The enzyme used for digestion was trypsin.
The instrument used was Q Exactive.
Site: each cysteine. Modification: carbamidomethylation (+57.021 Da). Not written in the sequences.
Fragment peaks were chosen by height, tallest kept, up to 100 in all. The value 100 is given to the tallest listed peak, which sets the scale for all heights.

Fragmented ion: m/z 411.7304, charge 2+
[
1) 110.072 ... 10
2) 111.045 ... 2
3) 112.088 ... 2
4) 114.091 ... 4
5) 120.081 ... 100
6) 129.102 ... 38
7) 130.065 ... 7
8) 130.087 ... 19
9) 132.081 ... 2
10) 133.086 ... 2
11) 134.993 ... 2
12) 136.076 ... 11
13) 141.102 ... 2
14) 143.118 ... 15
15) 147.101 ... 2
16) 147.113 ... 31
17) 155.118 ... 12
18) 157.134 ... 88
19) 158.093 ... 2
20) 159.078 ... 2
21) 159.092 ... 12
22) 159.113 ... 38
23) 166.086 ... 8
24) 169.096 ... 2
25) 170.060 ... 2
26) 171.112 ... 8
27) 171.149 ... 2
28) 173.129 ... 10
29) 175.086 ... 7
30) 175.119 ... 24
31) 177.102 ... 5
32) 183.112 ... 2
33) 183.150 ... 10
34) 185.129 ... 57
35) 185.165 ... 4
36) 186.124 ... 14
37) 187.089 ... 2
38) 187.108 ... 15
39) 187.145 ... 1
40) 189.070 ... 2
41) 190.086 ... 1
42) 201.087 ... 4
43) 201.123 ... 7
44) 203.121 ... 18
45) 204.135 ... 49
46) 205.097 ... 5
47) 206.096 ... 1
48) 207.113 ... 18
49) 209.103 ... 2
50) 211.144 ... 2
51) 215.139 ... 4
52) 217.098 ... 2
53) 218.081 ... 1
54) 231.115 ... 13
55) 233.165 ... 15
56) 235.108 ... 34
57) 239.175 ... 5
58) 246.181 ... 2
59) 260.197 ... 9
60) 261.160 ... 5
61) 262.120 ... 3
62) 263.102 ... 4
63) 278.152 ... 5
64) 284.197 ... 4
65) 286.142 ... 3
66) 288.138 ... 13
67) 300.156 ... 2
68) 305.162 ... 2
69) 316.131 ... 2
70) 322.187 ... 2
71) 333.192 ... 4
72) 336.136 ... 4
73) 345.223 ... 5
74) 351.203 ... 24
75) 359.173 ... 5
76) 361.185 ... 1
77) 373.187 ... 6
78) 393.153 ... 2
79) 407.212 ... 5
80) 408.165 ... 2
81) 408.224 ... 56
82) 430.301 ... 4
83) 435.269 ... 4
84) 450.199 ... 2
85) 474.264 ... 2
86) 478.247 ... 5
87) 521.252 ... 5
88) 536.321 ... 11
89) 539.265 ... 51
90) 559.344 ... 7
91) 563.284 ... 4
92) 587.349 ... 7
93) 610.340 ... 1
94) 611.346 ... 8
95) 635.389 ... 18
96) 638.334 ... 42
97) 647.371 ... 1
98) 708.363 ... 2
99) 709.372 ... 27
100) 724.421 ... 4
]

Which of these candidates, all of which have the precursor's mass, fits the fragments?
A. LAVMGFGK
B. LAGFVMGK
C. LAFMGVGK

Pick A, LAVMGFGK. Matched ions (b and y): 9 for A, 5 for B and 5 for C.

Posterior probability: 99%
Ion assignments:
- 147.113: y1+
- 204.135: y2+
- 351.203: y3+
- 408.224: y4+
- 539.265: y5+
- 638.334: y6+
- 709.372: y7+
- 185.129: b2+
- 284.197: b3+
- 129.102: y1-H2O+
- 130.087: y1-NH3+
- 186.124: y2-H2O+
- 187.108: y2-NH3+
- 333.192: y3-H2O+
- 157.134: a2+
- 143.118: AV-CO internal
- 171.112: AV internal
- 177.102: GF-CO internal
- 189.070: MG internal
- 203.121: VM-CO internal
- 205.097: GF internal
- 231.115: VM internal
- 262.120: GFG internal
- 288.138: VMG internal
- 336.136: MGF internal
- 359.173: AVMG internal
- 120.081: imm F